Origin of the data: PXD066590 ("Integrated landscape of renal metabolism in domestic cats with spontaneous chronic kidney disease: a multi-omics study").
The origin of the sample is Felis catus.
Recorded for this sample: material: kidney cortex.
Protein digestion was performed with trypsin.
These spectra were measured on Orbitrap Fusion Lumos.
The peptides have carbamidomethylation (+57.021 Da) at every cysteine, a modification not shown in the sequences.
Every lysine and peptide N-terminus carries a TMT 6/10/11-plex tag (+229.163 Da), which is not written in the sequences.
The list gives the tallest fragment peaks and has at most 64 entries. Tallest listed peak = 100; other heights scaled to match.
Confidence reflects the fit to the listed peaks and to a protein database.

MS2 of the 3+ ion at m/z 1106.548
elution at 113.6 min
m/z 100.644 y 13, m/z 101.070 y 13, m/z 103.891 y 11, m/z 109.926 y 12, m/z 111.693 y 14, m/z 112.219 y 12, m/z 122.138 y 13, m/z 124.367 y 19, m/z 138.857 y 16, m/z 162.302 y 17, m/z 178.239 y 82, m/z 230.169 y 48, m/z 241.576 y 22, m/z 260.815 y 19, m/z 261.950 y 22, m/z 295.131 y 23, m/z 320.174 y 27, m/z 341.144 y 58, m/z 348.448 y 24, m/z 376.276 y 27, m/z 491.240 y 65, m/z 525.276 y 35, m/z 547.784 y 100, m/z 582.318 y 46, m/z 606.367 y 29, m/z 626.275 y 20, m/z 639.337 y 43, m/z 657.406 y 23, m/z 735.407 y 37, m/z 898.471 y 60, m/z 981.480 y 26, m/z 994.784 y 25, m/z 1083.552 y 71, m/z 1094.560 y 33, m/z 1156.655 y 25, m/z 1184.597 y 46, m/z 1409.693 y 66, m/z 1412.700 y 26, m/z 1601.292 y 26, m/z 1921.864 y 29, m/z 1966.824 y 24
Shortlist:
1. HSQGPMNLLSDPDQGVEVTGQYETEK, probability 0.90
Mods: only the fixed ones
Formula: C136[13C]8H227N35[15N]2O50S
Monoisotopic mass: 3316.6287 Da
Bond coverage: 12 of 25
Measured neutral mass: 3316.622 Da
Residues whose order the peaks leave open: H1-Q3, P5-N7, L9-D11, P12-V16, E17-V18, G20-Q21, T24-E25
Fragment assignments:
m/z 100.644 y 13 assignment n/a, m/z 101.070 y 13 assignment immonium Q, m/z 103.891 y 11 assignment n/a, m/z 109.926 y 12 assignment n/a, m/z 111.693 y 14 assignment n/a, m/z 112.219 y 12 assignment n/a, m/z 122.138 y 13 assignment n/a, m/z 124.367 y 19 assignment n/a, m/z 138.857 y 16 assignment n/a, m/z 162.302 y 17 assignment n/a, m/z 178.239 y 82 assignment n/a, m/z 230.169 y 48 assignment intact tag, m/z 241.576 y 22 assignment n/a, m/z 260.815 y 19 assignment n/a, m/z 261.950 y 22 assignment n/a, m/z 295.131 y 23 assignment n/a, m/z 320.174 y 27 assignment b4++, m/z 341.144 y 58 assignment PDQ internal, m/z 348.448 y 24 assignment n/a, m/z 376.276 y 27 assignment y1, m/z 491.240 y 65 assignment b7++, m/z 525.276 y 35 assignment n/a, m/z 547.784 y 100 assignment b8++, m/z 582.318 y 46 assignment b3, m/z 606.367 y 29 assignment y3, m/z 626.275 y 20 assignment PDQGVE internal, m/z 639.337 y 43 assignment b4, m/z 657.406 y 23 assignment n/a, m/z 735.407 y 37 assignment y4, m/z 898.471 y 60 assignment y5, m/z 981.480 y 26 assignment b7, m/z 994.784 y 25 assignment n/a, m/z 1083.552 y 71 assignment y7, m/z 1094.560 y 33 assignment b8, m/z 1156.655 y 25 assignment n/a, m/z 1184.597 y 46 assignment y8, m/z 1409.693 y 66 assignment b11, m/z 1412.700 y 26 assignment y10, m/z 1601.292 y 26 assignment n/a, m/z 1921.864 y 29 assignment n/a, m/z 1966.824 y 24 assignment n/a